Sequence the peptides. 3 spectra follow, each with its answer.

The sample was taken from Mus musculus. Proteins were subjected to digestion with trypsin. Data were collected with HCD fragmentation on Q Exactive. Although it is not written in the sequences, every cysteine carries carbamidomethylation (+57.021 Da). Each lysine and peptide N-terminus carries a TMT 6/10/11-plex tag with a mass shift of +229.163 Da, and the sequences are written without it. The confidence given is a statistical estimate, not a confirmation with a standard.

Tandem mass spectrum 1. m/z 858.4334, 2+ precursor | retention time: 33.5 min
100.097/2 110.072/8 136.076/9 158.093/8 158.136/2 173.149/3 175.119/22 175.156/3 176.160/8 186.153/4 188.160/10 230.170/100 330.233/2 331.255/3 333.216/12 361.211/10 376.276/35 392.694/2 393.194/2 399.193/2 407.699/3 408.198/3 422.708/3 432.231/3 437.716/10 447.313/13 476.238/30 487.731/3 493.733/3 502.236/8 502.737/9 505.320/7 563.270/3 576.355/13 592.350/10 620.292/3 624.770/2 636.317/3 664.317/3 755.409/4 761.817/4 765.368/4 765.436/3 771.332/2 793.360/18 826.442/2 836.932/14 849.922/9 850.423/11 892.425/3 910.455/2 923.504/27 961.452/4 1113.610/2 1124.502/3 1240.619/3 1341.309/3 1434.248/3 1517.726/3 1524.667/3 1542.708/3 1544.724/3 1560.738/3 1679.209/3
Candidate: MDSTEPAYSEK
Conf.: secure
Elemental formula: C68[13C]8H120N14[15N]2O26S
Mass error: +1.9 ppm
Source protein: Elongation factor 1-alpha 2 (Eef1a2, P62631)
Species: Mus musculus
Residues the ladder does not order: P6-A7
Fragment matches: 376.276 y1, 505.320 y2, 592.350 y3, 755.409 y4, 923.504 y6, 1240.619 y9, 361.211 b1, 476.238 b2, 563.270 b3, 664.317 b4, 793.360 b5, 961.452 b7, 333.216 a1, 765.368 a5, 849.922 precursor-NH3^2, 136.076 immonium Y, 230.170 whole tag, 850.423 precursor-NH3^2 M+1

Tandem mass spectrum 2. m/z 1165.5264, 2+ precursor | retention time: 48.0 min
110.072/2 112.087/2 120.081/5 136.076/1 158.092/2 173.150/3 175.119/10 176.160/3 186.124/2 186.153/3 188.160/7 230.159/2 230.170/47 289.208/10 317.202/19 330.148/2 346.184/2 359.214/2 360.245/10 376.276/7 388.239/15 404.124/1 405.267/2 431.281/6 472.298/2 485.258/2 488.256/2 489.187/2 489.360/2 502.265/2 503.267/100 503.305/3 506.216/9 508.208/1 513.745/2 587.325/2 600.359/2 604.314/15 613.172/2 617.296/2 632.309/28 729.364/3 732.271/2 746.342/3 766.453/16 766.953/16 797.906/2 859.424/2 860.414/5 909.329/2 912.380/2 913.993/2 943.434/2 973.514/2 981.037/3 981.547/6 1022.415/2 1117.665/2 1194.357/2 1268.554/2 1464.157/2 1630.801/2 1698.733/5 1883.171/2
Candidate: SADEPMTTFVLCNECGNR
Conf.: secure
Elemental formula: C92[13C]4H153N26[15N]O34S3
Mass error: +1.8 ppm
Source protein: Transcription elongation factor A protein 3 (Tcea3, P23881)
Species: Mus musculus
Residues the ladder does not order: M6-T8, F9-V10, C12-E14, G16-N17
Fragment matches: 175.119 y1, 346.184 y3, 506.216 y4, 909.329 y7, 1022.415 y8, 1268.554 y10, 1698.733 y14, 317.202 b1, 388.239 b2, 503.267 b3, 632.309 b4, 729.364 b5, 158.092 y1-NH3, 489.187 y4-NH3, 732.271 y6-NH3, 485.258 b3-H2O, 943.434 b7-H2O, 289.208 a1, 360.245 a2, 604.314 a4, 330.148 int. PMT, 404.124 int. CNE, 112.087 immonium R-NH3, 120.081 immonium F, 230.170 whole tag

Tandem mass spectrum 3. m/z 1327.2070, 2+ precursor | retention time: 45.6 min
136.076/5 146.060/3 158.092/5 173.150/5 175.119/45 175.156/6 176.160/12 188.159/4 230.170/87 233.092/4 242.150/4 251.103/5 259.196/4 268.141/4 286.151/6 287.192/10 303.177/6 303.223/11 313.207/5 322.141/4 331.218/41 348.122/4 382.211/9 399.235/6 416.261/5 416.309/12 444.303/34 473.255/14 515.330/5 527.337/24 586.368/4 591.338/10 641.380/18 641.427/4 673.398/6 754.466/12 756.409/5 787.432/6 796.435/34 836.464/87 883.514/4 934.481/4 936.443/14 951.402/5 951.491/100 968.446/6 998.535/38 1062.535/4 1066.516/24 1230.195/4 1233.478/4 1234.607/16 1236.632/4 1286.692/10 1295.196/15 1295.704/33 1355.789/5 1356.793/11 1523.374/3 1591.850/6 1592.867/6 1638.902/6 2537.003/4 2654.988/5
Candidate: TLM[Oxidation]LNEDKPADDYSAVLQR
Conf.: secure
Elemental formula: C109[13C]8H191N27[15N]2O38S
Mass error: +6.0 ppm
Source protein: Sarcalumenin (Srl, Q7TQ48)
Species: Mus musculus
Residues the ladder does not order: L4-D7, P9-A10
Fragment matches: 175.119 y1, 303.177 y2, 416.261 y3, 515.330 y4, 586.368 y5, 673.398 y6, 836.464 y7, 951.491 y8, 1066.516 y9, 1234.607 y11, 796.435 y12^2, 331.218 b1, 444.303 b2, 591.338 b3, 1062.535 b7, 158.092 y1-NH3, 286.151 y2-NH3, 399.235 y3-NH3, 787.432 y12-H2O^2, 527.337 b3-CH4SO, 754.466 b5-CH4SO, 883.514 b6-CH4SO, 998.535 b7-CH4SO, 1355.789 b8-CH4SO, 1638.902 b11-CH4SO, 303.223 a1, 416.309 a2, 1295.196 precursor-CH4SO^2, 233.092 int. YS-H2O, 242.150 int. LQ, 251.103 int. YS, 322.141 int. YSA, 641.380 int. DKPA, 136.076 immonium Y, 230.170 whole tag, 1295.704 precursor-CH4SO^2 M+1